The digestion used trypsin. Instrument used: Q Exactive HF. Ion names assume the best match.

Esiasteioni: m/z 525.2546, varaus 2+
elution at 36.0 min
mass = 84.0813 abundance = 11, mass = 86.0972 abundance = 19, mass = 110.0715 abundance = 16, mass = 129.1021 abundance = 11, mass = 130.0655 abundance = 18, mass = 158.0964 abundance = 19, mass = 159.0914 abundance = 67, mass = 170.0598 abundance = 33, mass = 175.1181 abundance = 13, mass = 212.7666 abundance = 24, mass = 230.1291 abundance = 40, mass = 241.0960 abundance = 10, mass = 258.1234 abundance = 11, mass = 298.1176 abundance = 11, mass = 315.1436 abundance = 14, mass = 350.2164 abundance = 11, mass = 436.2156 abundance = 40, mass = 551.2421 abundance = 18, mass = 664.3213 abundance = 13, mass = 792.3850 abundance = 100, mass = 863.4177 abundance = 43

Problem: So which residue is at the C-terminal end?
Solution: Arginine (R).

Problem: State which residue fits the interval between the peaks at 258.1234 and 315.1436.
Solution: That is a gap of 57.0202, so it matches glycine (G) (residue mass 57.0215).

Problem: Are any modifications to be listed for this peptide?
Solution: No modification to report.

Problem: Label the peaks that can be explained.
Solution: 792.39 -> y8; 159.09 -> immonium W; 863.42 -> y9; 230.13 -> a2; 436.22 -> y4; 86.10 -> immonium L/I; 551.24 -> y5; 315.14 -> b3; 664.32 -> y6; 175.12 -> y1; 258.12 -> b2

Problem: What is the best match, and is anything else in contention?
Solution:
1. WAGAIDSSSR (0.99)

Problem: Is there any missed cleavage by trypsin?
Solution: No, none.

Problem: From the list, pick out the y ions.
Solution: y1, y4, y5, y6, y8 and y9.

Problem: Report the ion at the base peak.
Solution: The identity of the m/z 792.3850 peak is y8: the last 8 residues (GAIDSSSR), charge 1+.